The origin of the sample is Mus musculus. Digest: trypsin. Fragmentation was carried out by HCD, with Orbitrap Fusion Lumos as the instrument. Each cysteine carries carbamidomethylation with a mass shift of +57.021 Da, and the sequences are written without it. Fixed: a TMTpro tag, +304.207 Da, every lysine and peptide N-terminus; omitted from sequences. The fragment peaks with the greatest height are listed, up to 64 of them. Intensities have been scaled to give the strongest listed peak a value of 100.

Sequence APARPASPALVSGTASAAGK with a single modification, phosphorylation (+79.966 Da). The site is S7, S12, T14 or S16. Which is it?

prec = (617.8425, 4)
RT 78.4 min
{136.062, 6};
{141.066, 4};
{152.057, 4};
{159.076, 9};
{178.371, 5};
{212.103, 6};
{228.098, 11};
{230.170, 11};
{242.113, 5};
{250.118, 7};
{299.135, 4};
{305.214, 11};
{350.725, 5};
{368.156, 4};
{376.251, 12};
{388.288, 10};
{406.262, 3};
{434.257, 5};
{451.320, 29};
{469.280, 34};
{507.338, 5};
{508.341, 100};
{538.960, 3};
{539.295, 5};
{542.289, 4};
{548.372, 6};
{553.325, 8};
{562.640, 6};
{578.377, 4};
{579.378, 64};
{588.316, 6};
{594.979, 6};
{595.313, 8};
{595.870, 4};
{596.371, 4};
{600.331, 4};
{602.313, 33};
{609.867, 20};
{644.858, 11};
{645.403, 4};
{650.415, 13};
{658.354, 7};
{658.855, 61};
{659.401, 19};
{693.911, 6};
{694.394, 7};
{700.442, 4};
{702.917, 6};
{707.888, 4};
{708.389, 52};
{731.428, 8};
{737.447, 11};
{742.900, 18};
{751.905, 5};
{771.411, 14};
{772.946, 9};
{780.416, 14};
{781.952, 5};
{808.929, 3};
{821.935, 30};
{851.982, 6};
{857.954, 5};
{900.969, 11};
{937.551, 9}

Modification site S7, peptide APARPAS[Phospho]PALVSGTASAAGK. b9(2+) at 602.313, b10(2+) at 658.855 and b11(2+) at 708.389 can be explained by S7 but not by S12. The ions b9(2+) at 602.313, b10(2+) at 658.855 and b11(2+) at 708.389 fit S7 and not T14. Modification at S7 explains b9(2+) at 602.313, b10(2+) at 658.855 and b11(2+) at 708.389; modification at S16 does not.

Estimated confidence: 0.99
What each peak is: y2 (508.341), y3 (579.378), b10(2+) (658.855), b11(2+) (708.389), b7-98(2+) (469.280), b9(2+) (602.313), b14-18(2+) (821.935), y1 (451.320), b10-98(2+) (609.867), b11-98(2+) (659.401), b12-18(2+) (742.900), b13(2+) (780.416), b13-18(2+) (771.411), y4 (650.415), b1 (376.251), y5 (737.447), b16-18(2+) (900.969), whole tag (305.214), internal GT (159.076), b7-98 (937.551), b13-98(2+) (731.428), b9-98(2+) (553.325), b12-98(2+) (702.917), b14-98(2+) (781.952), b12(2+) (751.905), b4(2+) (350.725), b4 (700.442), internal GT-18 (141.066)